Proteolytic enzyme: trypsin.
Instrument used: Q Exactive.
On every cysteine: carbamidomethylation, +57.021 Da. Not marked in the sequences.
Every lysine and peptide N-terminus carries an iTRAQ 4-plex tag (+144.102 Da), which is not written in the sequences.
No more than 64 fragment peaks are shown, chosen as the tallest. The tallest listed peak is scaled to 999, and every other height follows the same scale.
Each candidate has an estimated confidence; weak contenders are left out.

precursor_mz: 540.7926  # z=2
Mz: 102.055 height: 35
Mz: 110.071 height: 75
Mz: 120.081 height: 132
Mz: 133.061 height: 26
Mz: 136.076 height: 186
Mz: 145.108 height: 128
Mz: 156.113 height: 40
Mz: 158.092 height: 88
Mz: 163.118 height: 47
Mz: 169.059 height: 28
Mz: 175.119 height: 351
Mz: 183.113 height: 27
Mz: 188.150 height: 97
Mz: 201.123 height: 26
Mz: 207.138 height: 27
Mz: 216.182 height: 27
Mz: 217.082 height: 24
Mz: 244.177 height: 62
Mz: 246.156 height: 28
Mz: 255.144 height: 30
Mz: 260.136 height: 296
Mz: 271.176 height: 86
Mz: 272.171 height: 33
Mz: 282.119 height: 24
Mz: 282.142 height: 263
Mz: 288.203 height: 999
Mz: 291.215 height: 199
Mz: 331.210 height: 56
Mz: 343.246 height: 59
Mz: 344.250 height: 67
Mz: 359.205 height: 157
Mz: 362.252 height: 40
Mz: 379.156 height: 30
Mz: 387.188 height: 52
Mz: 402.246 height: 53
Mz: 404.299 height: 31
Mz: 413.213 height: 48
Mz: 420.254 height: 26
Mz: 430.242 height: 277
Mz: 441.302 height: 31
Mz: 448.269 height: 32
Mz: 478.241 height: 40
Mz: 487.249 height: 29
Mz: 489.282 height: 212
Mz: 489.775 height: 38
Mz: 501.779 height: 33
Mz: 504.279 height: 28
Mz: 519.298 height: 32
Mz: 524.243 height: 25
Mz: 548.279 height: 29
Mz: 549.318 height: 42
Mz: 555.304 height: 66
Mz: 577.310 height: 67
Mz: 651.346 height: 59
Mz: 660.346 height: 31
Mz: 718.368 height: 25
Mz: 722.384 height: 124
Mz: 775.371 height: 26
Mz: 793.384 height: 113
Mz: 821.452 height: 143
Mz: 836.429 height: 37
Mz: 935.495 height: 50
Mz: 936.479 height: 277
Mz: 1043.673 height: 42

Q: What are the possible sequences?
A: DVAFTDLR [99%]

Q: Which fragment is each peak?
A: 120.081 = immonium F, 145.108 = cleaved tag, 158.092 = y1-NH3, 175.119 = y1, 217.082 = int TD, 260.136 = b1, 271.176 = y2-NH3, 288.203 = y2, 331.210 = a2, 359.205 = b2, 402.246 = a3, 430.242 = b3, 487.249 = y4-NH3, 504.279 = y4, 549.318 = a4, 577.310 = b4, 651.346 = y5, 660.346 = b5-H2O, 722.384 = y6, 775.371 = b6-H2O, 793.384 = b6, 821.452 = y7

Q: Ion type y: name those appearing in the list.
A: y1, y2, y4, y5, y6 and y7.